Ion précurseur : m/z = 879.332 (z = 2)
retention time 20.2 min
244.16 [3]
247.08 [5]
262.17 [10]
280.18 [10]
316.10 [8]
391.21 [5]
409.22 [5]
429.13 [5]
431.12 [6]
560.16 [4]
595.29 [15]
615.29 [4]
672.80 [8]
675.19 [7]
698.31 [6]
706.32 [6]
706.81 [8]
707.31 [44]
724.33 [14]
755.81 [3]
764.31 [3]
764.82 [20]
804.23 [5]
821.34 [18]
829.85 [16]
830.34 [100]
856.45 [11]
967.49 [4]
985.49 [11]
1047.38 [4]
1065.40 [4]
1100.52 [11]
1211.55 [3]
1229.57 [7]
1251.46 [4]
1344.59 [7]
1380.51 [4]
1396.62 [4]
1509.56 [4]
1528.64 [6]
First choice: MDS[Phospho]DEDEK[Label:2H(4)]EGEEEK[Label:2H(4)]
Conf.: high, 99%
Could also be: -
Modifications: phosphorylation on S3, a SILAC label on K8 and a SILAC label on K14; Molecular formula: C64H93[2H]8N16O37PS; Theoretical neutral mass: 1756.6474 Da; Explained intensity: 84%; Species: Homo sapiens; Order not shown by the fragments: M1-D2, G10-E11, E13-K14
Fragment matches: 247.08 b2; 262.17 y2-H2O; 280.18 y2; 316.10 b3-H3PO4; 391.21 y3-H2O; 409.22 y3; 431.12 b4-H3PO4; 560.16 b5-H3PO4; 595.29 y5; 615.29 y10^2; 672.80 y11^2; 675.19 b6-H3PO4; 706.32 y6-H2O; 707.31 y6-NH3; 724.33 y6; 764.82 y13-H3PO4^2; 804.23 b7-H3PO4; 830.34 precursor-H3PO4^2; 856.45 y7; 967.49 y8-H2O; 985.49 y8; 1065.40 b9-H3PO4; 1100.52 y9; 1211.55 y10-H2O; 1229.57 y10; 1251.46 b11-H3PO4; 1344.59 y11; 1380.51 b12-H3PO4; 1509.56 b13-H3PO4; 1528.64 y13-H3PO4

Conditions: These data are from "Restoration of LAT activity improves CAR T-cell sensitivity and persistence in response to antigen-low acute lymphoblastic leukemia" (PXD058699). The biological source of the sample is Homo sapiens. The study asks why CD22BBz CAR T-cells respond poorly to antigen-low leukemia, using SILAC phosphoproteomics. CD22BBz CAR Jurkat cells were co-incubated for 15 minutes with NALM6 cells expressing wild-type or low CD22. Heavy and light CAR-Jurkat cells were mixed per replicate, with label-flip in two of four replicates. Sample conditions: strain: Jurkat (CD22BBz CAR clone) co-incubated with NALM6; material: cells; time: 15 min co-incubation; extract: phosphopeptides (TiO2 and Fe-NTA enrichment); fraction: high pH fraction 11. For digestion, trypsin was used. Recorded with HCD fragmentation (instrument: Q Exactive HF-X).